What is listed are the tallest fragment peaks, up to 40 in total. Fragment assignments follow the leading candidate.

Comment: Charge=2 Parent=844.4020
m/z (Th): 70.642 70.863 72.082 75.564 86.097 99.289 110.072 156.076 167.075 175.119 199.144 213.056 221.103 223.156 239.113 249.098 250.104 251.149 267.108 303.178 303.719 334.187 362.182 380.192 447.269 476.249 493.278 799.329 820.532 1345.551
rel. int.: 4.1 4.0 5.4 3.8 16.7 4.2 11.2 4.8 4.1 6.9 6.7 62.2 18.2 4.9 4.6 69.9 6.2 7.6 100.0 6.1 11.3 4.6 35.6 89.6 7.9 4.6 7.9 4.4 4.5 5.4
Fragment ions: imm(L/I) 86.097 | imm(H) 110.072 | y1 175.119 | int. HL-CO 223.156 | a2 239.113 | b2-H2O 249.098 | int. HL 251.149 | b2 267.108 | y3 303.178 | b3-H2O 362.182 | b3 380.192 | b4 493.278
Match: EHLIEDGYDEALGAR
Estimated probability: 80%
Other possibilities: something else (confidence 20%)
Precursor neutral mass: 1686.789 Da

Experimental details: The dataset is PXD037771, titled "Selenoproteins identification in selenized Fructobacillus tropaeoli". Organism(s): Fructobacillus tropaeoli. Sample details: strain: CRL 2034; material: cell-free extract; medium: MRSf; time: 24 h growth; extract: size-exclusion chromatography selenium peak fraction, trypsin digest. Proteolysis was carried out with trypsin. The mass spectrometer used was Q Exactive HF, with HCD as the fragmentation method.